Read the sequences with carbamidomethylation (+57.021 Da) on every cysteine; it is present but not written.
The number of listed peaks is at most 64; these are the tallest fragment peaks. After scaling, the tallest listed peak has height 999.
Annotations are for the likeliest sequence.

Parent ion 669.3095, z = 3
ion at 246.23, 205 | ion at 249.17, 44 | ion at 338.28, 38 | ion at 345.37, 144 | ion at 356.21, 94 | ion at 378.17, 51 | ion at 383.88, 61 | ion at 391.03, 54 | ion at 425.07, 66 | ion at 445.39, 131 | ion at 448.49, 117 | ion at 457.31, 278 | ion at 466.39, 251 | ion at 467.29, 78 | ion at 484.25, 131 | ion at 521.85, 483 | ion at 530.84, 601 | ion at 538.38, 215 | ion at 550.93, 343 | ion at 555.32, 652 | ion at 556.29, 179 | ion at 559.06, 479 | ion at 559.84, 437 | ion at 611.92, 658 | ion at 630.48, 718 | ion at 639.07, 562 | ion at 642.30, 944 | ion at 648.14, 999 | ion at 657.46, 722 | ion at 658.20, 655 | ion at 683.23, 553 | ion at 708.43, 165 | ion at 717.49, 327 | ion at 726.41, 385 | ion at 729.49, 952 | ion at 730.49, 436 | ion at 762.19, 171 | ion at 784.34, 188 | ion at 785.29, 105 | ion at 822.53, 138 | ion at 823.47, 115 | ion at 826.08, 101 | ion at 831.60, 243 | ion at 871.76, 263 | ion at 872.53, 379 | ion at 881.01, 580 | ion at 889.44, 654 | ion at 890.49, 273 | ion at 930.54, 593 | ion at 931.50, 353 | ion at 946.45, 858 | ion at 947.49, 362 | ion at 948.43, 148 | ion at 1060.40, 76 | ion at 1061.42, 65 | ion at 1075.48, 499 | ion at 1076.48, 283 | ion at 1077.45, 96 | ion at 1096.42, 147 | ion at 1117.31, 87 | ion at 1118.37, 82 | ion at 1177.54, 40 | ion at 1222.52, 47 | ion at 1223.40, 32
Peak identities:
* 729.49 = y_7
* 642.30 = y_6
* 946.45 = y_9
* 611.92 = y_11(2+)
* 889.44 = y_8
* 555.32 = y_5
* 530.84 = b_9(2+)
* 930.54 = b_17(2+)
* 881.01 = b_16(2+)
* 639.07 = b_11(2+)
* 683.23 = b_6
* 1075.48 = y_10
* 521.85 = b_9-18(2+)
* 559.06 = b_10(2+)
* 730.49 = y_7 13C
* 726.41 = y_13(2+) or b_13(2+)
* 947.49 = y_9 13C
* 1076.48 = y_10 13C
* 890.49 = y_8 13C
* 871.76 = b_16-18(2+)
* 466.39 = b_8(2+)
* 831.60 = b_15(2+)
* 538.38 = y_10(2+)
* 246.23 = y_2
* 784.34 = b_7
* 556.29 = y_5 13C
* 762.19 = y_14(2+)
* 345.37 = y_3
* 822.53 = b_15-18(2+)
* 445.39 = y_8(2+)
* 484.25 = b_4
* 785.29 = b_7 13C
* 826.08 = y_15(2+)
* 1117.31 = b_10
* 1060.40 = b_9
* 1061.42 = b_9 13C
* 1222.52 = y_11
* 1223.40 = y_11 13C
Candidates, best first:
1. SMHQAQTM(ox)EGCSSPIVVK 98%
Mass error: -0.0 ppm; Matched intensity: 67%; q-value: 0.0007; Precursor neutral mass: 2004.907 Da

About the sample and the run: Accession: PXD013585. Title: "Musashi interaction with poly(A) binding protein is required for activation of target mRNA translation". Taxon: Xenopus laevis. Sample details: material: oocytes; extract: glutathione pull-down, in-gel tryptic digest. The peptides result from digestion with trypsin. Instrument | LTQ Orbitrap Velos. The fragment scans are low resolution (about ±0.5 m/z).